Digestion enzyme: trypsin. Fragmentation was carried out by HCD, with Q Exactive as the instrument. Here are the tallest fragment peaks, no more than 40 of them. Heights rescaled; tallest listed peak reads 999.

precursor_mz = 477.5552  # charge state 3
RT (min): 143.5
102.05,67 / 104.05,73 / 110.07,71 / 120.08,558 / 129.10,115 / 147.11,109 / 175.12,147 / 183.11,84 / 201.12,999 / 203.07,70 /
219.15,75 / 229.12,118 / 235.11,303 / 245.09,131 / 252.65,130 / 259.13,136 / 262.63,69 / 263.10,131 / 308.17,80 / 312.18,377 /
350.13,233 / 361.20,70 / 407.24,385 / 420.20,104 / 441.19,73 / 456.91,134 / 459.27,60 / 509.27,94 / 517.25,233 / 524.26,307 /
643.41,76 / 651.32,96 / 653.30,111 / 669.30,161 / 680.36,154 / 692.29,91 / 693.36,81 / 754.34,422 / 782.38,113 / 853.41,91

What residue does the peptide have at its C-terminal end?
Residue: arginine (R).

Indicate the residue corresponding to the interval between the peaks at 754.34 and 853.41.
Between the peaks lies a gap of 99.07, matching valine (V), for which the residue mass is 99.07.

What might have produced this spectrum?
DLSDFVTEPDHR
Confidence: firm, 99%

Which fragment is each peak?
102.05 -> E immonium | 110.07 -> H immonium | 120.08 -> F immonium | 175.12 -> y1 | 201.12 -> a2 | 203.07 -> internal SD | 229.12 -> b2 | 235.11 -> internal DF-CO | 262.63 -> y4^2+ | 263.10 -> internal DF | 312.18 -> y2 | 350.13 -> internal SDF | 524.26 -> y4 | 653.30 -> y5 | 754.34 -> y6 | 853.41 -> y7
Probable second peptide in the scan: HGLVPM(ox)LC(cam)GSAFK, charge 3, m/z 478.24; its peaks: 147.11 -> y1 | 308.17 -> b3 | 407.24 -> b4 | 509.27 -> y5 | 651.32 -> b6 | 669.30 -> y6 | 782.38 -> y7